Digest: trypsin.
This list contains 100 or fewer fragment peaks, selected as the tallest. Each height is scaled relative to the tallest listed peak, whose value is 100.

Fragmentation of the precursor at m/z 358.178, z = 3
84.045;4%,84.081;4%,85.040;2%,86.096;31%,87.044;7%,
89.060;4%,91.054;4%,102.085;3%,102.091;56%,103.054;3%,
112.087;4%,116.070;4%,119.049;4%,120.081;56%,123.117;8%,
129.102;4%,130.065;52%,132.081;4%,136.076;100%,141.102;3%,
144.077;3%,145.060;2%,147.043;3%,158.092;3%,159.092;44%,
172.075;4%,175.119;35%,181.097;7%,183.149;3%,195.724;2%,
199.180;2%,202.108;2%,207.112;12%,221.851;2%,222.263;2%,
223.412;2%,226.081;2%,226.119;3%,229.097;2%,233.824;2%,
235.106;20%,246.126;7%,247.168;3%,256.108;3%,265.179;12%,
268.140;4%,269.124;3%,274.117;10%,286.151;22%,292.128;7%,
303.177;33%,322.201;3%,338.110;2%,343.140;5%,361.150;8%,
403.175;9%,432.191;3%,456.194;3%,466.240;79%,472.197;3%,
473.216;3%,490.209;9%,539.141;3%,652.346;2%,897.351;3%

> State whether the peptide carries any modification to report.
No, none to report.

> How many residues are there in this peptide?
8 amino acid residues.

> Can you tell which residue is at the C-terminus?
Arginine, i.e. R.

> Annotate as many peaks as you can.
immonium Q-NH3 (84.045), immonium R-NH3 (112.087), immonium F (120.081), immonium Y (136.076), y1-NH3 (158.092), immonium W (159.092), y1 (175.119), a2 (207.112), b2 (235.106), int(SW-CO) (246.126), int(SW-H2O) (256.108), int(SW) (274.117), y2-NH3 (286.151), int(YQ) (292.128), y2 (303.177), int(SWS-H2O) (343.140), int(SWS) (361.150), b3-H2O (403.175), y3 (466.240), b4-H2O (490.209), y5 (652.346)

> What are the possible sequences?
FSWSVYQR - 0.99

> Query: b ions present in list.
b2.

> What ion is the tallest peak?
Ion immonium Y is the peak at m/z 136.076: the immonium ion of tyrosine.